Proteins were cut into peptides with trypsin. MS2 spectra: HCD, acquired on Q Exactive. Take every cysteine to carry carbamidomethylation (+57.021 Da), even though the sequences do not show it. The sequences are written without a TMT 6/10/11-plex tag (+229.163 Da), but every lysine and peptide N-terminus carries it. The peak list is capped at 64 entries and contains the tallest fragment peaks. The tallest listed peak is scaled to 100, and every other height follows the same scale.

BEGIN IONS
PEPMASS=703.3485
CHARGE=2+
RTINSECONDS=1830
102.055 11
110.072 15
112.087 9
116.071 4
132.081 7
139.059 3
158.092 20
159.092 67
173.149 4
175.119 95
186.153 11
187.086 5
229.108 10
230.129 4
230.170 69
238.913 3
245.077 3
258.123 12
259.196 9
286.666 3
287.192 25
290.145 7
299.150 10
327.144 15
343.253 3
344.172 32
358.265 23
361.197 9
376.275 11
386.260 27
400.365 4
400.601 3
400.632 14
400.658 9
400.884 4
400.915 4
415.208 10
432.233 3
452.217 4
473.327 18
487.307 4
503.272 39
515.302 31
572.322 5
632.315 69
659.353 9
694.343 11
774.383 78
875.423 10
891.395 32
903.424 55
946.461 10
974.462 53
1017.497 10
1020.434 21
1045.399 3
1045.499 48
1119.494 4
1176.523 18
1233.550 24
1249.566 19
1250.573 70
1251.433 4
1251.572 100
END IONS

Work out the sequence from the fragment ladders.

The precursor sits at m/z 703.3485 with charge 2+, so the neutral mass is 1404.682 Da.

y-ion series, C-terminus onward, starting at 19.018 (water plus a proton):
y1 175.119: +156.101 = R
y2 361.197: +186.078 = W
y3 432.233: +71.036 = A
y4 503.272: +71.039 = A
y5 632.315: +129.043 = E
y ion 891.395: +259.080 = a gap (could be C(+57.02) + V, or M + Q, in either order)
y ion 1020.434: +129.039 = E
From the last y ion to the whole peptide (MH+): 385.26 = a gap (could be R, or G + V, after taking off the terminal +229.16, in either order)

b-ion series, N-terminus onward, starting at 1.007 (a proton):
b1 287.192: +286.185 = G with the terminal +229.16
b2 386.260: +99.068 = V
b3 515.302: +129.042 = E
b4 572.322: +57.020 = G
b5 659.353: +87.031 = S
b6 774.383: +115.030 = D
b7 903.424: +129.041 = E
b8 974.462: +71.038 = A
b9 1045.499: +71.037 = A
Final b -> MH+ less water: 342.18 = a gap (could be R + W, in either order)

For the matched peptide, GVEGSDEAAWR, the calculated mass is 1404.684 Da.

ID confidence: 99%
Matched peaks: {"imm E": 102.06, "imm R-NH3": 112.09, "y1-NH3+": 158.09, "imm W": 159.09, "y1+": 175.12, "internal AW-CO": 230.13, "whole tag": 230.17, "internal DE": 245.08, "internal AW": 258.12, "a1+": 259.20, "b1+": 287.19, "y2-NH3+": 344.17, "a2+": 358.27, "y2+": 361.20, "b2+": 386.26, "y3-NH3+": 415.21, "y3+": 432.23, "a3+": 487.31, "y4+": 503.27, "b3+": 515.30, "b4+": 572.32, "y5+": 632.32, "b5+": 659.35, "p-H2O++": 694.34, "b6+": 774.38, "y8+": 891.40, "b7+": 903.42, "a8+": 946.46, "b8+": 974.46, "a9+": 1017.50, "y9+": 1020.43, "b9+": 1045.50}